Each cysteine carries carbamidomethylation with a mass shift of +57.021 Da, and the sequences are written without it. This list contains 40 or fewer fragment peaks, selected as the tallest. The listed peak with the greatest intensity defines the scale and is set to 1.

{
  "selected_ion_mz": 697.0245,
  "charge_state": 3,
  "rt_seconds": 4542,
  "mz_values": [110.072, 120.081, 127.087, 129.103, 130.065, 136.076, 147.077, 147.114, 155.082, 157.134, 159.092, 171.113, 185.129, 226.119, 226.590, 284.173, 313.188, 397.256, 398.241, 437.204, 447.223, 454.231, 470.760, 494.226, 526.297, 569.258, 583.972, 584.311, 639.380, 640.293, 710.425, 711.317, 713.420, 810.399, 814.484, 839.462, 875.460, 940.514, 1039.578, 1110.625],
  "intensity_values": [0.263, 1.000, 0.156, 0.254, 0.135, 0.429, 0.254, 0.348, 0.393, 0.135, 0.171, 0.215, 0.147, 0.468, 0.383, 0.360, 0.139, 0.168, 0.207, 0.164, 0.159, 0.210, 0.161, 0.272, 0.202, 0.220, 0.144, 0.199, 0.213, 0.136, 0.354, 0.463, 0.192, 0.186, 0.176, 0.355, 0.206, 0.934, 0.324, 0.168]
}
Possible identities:
- [Gln->pyro-Glu]-QDLPGALDDAAVTEALELHK (0.99)
Molecular formula: C91H145N23O33 | Mass error: +6.8 ppm | Explained intensity: 64% | Bond coverage: 13 of 19 | From protein: ADP-ribosylation factor 3 (ARF3, P40940) | Position in protein: 128-147 | Protein's organism: Arabidopsis thaliana | Precursor neutral mass: 2088.052 Da
Peaks accounted for: 110.072 [Imm-H], 127.087 [int(PG-28)], 129.103 [y1-18], 147.114 [y1], 155.082 [int(PG)], 157.134 [int(AL-28)], 171.113 [int(AV)], 185.129 [int(AL)], 226.119 [int(PGA)], 284.173 [y2], 397.256 [y3], 437.204 [b4], 454.231 [int(PGALD)], 470.760 [y8^2], 494.226 [b5], 526.297 [y4], 569.258 [int(PGALDD)], 583.972 [y17^3], 584.311 [y17^3+i], 639.380 [y5], 710.425 [y6], 839.462 [y7], 875.460 [y17^2], 940.514 [y8], 1039.578 [y9], 1110.625 [y10]

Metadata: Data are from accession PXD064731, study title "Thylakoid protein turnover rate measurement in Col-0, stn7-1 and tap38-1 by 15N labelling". This sample is of Arabidopsis thaliana origin. Recorded for this sample: strain: Col-0; genotype: wild type; treatment: 15N metabolic labelling. Protein cleavage by trypsin. The instrument in this experiment was Orbitrap Exploris 240; ions were fragmented by HCD.